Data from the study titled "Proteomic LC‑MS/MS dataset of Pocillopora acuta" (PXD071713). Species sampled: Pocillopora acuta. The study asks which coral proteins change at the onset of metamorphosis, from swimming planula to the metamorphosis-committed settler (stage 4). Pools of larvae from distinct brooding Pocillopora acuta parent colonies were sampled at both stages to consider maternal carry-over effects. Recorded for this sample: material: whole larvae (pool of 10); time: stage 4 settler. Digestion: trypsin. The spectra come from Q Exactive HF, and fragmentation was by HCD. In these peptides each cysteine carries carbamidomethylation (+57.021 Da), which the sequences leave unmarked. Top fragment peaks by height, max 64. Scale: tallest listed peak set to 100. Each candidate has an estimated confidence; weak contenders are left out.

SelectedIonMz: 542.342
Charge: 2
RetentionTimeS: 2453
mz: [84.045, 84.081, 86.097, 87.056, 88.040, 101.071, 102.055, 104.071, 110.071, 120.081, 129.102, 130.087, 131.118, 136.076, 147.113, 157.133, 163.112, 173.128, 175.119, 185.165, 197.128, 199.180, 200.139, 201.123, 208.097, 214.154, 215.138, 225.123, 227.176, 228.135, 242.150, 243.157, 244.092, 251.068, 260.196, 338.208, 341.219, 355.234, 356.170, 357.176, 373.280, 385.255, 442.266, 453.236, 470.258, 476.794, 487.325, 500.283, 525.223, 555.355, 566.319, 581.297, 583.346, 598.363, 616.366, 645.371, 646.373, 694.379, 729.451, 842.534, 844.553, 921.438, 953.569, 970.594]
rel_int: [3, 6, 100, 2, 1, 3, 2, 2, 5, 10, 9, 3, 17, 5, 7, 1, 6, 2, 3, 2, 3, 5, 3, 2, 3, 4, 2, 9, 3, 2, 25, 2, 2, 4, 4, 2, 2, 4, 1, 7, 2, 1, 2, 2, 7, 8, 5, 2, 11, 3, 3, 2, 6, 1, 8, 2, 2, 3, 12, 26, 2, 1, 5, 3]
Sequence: IQLIENLLK, probability 99%
Modified residues: none
Molecular formula: C50H90N12O14
Intensity explained: 72%
Neutral mass: 1082.669 Da
Order not fixed by the main ion series: none
Labelled peaks: 86.097: Imm-L/I | 842.534: y7 | 242.150: b2 | 729.451: y6 | 225.123: b2-17 | 129.102: y1-18 | 616.366: y5 | 476.794: y8-18^2+ | 470.258: LIEN internal | 357.176: IEN internal | 147.113: y1 | 84.081: Imm-K-17 | 953.569: y8-17 | 487.325: y4 | 199.180: LI-28 internal | 214.154: a2 | 355.234: b3 | 260.196: y2 | 227.176: LI internal | 130.087: y1-17 | 970.594: y8 | 200.139: NL-28 internal | 101.071: Imm-Q | 694.379: b6-17 | 84.045: Imm-E-18 | 244.092: EN internal | 373.280: y3 | 228.135: NL internal | 87.056: Imm-N | 102.055: Imm-E | 341.219: NLL internal | 338.208: b3-17